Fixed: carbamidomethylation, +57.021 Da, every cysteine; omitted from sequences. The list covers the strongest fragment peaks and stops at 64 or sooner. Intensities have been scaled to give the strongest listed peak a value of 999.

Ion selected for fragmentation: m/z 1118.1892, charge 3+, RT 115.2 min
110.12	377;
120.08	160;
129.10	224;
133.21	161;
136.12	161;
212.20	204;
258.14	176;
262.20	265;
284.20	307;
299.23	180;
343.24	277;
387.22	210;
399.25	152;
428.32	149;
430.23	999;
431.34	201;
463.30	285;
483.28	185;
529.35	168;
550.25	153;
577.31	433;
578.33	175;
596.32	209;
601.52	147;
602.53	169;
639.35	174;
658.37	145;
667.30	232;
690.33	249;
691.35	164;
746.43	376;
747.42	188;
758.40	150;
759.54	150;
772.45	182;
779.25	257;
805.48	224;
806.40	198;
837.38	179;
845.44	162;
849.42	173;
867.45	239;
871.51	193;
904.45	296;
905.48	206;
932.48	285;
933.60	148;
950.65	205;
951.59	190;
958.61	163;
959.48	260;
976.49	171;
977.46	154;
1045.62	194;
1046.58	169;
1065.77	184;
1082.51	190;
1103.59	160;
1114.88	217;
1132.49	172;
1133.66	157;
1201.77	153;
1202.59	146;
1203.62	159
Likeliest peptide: THDEIASLTNPCEYNDLLYTMVNEVPWK (prob. 99%)
PTMs: only the fixed ones | Bond coverage: 12 of 27 | Source protein: Putative virion structural protein 13 (SPN3US_0146, G5DEN9) | Location: 224-251 | Species: Salmonella phage | Stretches of unproven order: T1-H2, D3-E4, S7-L8, T9-N10, P11-Y19, T20-M21, P26-K28
Explained peaks:
110.12	377 <immonium H>;
120.08	160 <b2++>;
129.10	224 <y1-H2O>;
133.21	161 <?>;
136.12	161 <immonium Y>;
212.20	204 <?>;
258.14	176 <?>;
262.20	265 <?>;
284.20	307 <?>;
299.23	180 <?>;
343.24	277 <?>;
387.22	210 <?>;
399.25	152 <?>;
428.32	149 <?>;
430.23	999 <y3>;
431.34	201 <y3 isotope>;
463.30	285 <?>;
483.28	185 <b4>;
529.35	168 <y4>;
550.25	153 <?>;
577.31	433 <?>;
578.33	175 <?>;
596.32	209 <b5>;
601.52	147 <?>;
602.53	169 <?>;
639.35	174 <a6>;
658.37	145 <y5>;
667.30	232 <b6>;
690.33	249 <?>;
691.35	164 <?>;
746.43	376 <?>;
747.42	188 <?>;
758.40	150 <?>;
759.54	150 <?>;
772.45	182 <y6>;
779.25	257 <?>;
805.48	224 <?>;
806.40	198 <?>;
837.38	179 <?>;
845.44	162 <?>;
849.42	173 <b8-H2O>;
867.45	239 <b8>;
871.51	193 <y7>;
904.45	296 <?>;
905.48	206 <?>;
932.48	285 <?>;
933.60	148 <?>;
950.65	205 <?>;
951.59	190 <?>;
958.61	163 <?>;
959.48	260 <?>;
976.49	171 <?>;
977.46	154 <?>;
1045.62	194 <?>;
1046.58	169 <?>;
1065.77	184 <?>;
1082.51	190 <b10>;
1103.59	160 <y9>;
1114.88	217 <?>;
1132.49	172 <?>;
1133.66	157 <?>;
1201.77	153 <?>;
1202.59	146 <?>;
1203.62	159 <?>

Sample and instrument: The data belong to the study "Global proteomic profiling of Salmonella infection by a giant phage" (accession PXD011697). Sample source (organism): Salmonella phage SPN3US. Sample conditions: material: cells; medium: M9CA medium with glucose. Protease used: trypsin. Source instrument: Orbitrap Fusion Lumos. Expect fragment mass errors of up to 0.5 m/z.